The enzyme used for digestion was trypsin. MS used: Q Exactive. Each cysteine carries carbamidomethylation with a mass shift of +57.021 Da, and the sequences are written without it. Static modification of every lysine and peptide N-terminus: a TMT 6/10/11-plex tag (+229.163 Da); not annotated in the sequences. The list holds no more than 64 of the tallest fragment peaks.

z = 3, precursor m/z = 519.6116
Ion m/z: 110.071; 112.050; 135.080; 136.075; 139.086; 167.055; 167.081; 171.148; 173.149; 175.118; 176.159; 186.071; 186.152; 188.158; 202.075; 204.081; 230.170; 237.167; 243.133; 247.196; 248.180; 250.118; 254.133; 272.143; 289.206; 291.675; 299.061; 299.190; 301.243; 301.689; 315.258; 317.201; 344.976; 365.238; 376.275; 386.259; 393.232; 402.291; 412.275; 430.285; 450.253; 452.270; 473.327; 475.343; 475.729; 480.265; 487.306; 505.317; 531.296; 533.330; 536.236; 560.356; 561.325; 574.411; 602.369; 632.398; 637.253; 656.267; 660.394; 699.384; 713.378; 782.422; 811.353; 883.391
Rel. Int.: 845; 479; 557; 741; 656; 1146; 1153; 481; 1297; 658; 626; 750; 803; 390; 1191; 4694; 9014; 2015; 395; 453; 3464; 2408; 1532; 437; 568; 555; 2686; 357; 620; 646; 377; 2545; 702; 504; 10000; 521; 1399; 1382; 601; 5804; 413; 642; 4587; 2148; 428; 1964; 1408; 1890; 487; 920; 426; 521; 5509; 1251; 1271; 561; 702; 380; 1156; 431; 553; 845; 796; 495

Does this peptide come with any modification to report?
Yes, this peptide has phosphorylation on S6.

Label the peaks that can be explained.
376.28 (y1+), 505.32 (y2+), 602.37 (y3+), 301.69 (y3++), 317.20 (b1+), 430.29 (b2+), 561.33 (b3+), 660.39 (b4+), 487.31 (y2-H2O+), 412.28 (b2-H2O+), 289.21 (a1+), 402.29 (a2+), 533.33 (a3+), 632.40 (a4+), 230.17 (whole tag)

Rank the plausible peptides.
SIMVQS[+79.9663]PEK
Estimated probability: 99%

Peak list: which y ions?
y1, y2 and y3.

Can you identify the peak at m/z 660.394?
The ion b4+ accounts for m/z 660.394: the first 4 residues (SIMV), charge 1+.